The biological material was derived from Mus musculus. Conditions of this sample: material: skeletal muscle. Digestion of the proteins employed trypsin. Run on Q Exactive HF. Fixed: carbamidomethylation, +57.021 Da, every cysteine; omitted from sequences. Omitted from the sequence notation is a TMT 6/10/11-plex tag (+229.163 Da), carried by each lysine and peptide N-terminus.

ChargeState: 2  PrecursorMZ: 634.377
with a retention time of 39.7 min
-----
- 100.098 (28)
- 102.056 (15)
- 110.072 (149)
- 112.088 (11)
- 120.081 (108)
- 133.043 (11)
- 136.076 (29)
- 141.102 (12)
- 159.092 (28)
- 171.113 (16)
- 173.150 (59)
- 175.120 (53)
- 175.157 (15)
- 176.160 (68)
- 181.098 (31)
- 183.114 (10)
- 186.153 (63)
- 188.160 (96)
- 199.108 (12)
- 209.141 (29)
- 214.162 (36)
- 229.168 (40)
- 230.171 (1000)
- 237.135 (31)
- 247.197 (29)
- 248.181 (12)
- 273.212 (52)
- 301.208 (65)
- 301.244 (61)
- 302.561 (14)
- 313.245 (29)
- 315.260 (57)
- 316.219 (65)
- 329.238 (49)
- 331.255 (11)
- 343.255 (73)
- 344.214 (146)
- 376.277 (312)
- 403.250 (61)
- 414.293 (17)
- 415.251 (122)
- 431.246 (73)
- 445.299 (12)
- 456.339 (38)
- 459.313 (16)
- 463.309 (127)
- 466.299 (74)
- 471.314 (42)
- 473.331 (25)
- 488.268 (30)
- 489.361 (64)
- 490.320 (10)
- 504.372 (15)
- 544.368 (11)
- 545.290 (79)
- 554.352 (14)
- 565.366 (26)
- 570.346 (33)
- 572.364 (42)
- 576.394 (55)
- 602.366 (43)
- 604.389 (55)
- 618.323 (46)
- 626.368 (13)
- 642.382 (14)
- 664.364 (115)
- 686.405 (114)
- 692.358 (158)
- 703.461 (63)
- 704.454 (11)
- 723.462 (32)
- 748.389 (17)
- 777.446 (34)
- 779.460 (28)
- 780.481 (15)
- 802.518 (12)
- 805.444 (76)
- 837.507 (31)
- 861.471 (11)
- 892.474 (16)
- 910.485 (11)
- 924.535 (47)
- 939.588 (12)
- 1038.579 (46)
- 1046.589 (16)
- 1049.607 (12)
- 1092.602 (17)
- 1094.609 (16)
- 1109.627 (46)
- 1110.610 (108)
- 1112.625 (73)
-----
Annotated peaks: y1 +K at 376.277, y2 +S at 463.309, y3 +L at 576.394, y4 +F at 723.462, y5 +G at 780.481, y6 +G at 837.507, y7 +S at 924.535, b1 +N at 344.214, b2 +S at 431.246, b3 +G at 488.268, b4 +G at 545.290, b5 +F at 692.358, b6 +L at 805.444, b7 +S at 892.474, y2-H2O at 445.299, a1 at 316.219, a2 at 403.250, a5 at 664.364, a6 at 777.446, F immonium at 120.081, tag ion at 230.171
Suggested sequence: NSGGFLSK (confident, 99%)
Backbone bonds with an ion: 7 of 7; Protein match: Extended synaptotagmin-2 (Esyt2, Q3TZZ7); Location: 800-807; Protein's organism: Mus musculus; Neutral mass: 1266.739 Da; Residues the ladder does not order: none